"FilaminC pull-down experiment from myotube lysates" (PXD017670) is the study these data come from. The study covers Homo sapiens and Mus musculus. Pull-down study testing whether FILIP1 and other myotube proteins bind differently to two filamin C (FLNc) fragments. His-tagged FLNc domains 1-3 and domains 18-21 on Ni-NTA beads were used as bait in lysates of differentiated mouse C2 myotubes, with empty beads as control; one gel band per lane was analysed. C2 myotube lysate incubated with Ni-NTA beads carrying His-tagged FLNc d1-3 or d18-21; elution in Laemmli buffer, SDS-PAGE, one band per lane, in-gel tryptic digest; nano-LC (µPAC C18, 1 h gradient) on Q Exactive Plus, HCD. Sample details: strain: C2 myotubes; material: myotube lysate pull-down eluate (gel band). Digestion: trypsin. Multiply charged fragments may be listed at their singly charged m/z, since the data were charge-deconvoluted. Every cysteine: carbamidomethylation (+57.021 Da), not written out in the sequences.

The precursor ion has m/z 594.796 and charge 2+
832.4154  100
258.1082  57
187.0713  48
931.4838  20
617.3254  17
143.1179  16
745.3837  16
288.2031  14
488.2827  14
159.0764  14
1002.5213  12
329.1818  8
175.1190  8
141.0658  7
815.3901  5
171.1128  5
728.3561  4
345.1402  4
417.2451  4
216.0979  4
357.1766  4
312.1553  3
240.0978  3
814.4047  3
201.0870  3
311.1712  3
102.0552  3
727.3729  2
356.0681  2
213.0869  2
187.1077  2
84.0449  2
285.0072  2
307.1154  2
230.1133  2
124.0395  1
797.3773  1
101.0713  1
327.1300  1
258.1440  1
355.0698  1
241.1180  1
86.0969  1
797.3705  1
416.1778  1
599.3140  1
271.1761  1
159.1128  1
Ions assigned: y1 175.12, y2 288.20, y3 417.25, y4 488.28, y5 617.33, y6 745.38, y7 832.42, y8 931.48, y9 1002.52, b2 187.07, b3 258.11, b4 357.18, y2-NH3 271.18, y5-H2O 599.31, y6-H2O 727.37, y6-NH3 728.36, y7-H2O 814.40, y7-NH3 815.39, b3-H2O 240.10, a2 159.08, a3 230.11, a4 329.18, int(AV-CO) 143.12, int(VS-CO) 159.11, int(AV) 171.11, int(VS) 187.11, int(EA) 201.09, int(SQ) 216.10, int(AVS) 258.14, int(SQE-H2O) 327.13, int(SQE) 345.14, int(SQEA) 416.18, imm(E-H2O) 84.04, imm(L/I) 86.10, imm(Q) 101.07, imm(E) 102.06
Best candidate: GEAVSQEAELR [0.99]
Mods: none; Chemical formula: C48H81N15O20; Calculated monoisotopic mass: 1187.5782 Da; Cleavages seen: 9 of 10; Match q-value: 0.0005; Protein: Filamin-A-interacting protein 1 (Filip1, Q9CS72); Protein positions: 697-707; Measured neutral mass: 1187.577 Da; Order not fixed by the main ion series: G1-E2